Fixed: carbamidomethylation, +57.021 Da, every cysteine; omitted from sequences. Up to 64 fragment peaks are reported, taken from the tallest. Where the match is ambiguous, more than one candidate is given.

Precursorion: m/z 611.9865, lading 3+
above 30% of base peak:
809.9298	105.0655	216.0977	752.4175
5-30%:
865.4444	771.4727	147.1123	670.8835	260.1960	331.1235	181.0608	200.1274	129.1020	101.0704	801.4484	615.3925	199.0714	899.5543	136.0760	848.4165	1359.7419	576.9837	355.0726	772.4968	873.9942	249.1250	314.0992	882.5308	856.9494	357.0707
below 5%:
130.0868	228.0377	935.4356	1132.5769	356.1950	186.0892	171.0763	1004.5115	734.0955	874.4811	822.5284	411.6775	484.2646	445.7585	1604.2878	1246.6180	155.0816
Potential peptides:
* SQDYGRDLQGVQNLLK (high, 99%)
Modified residues: none; Elemental formula: C78H128N24O27; Calculated monoisotopic mass: 1832.9381 Da; Explained intensity: 66%; Protein: Spectrin alpha chain, erythrocytic 1 (SPTA1, P02549); Protein positions: 1738-1753; Species: Homo sapiens; Measured neutral mass: 1832.938 Da
Matched peaks: 101.07 imm(Q); 129.10 y1-H2O; 130.09 y1-NH3; 136.08 imm(Y); 147.11 y1; 186.09 QG internal; 199.07 b2-NH3; 216.10 b2; 260.20 y2; 314.10 b3-NH3; 331.12 b3; 356.20 QNL internal; 411.68 b7 2+; 615.39 y5; 670.88 y12 2+; 752.42 y13 2+; 771.47 y7; 809.93 y14 2+; 865.44 y15-NH3 2+; 935.44 b8

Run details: Source organism: Homo sapiens. MS2 fragmentation method: HCD.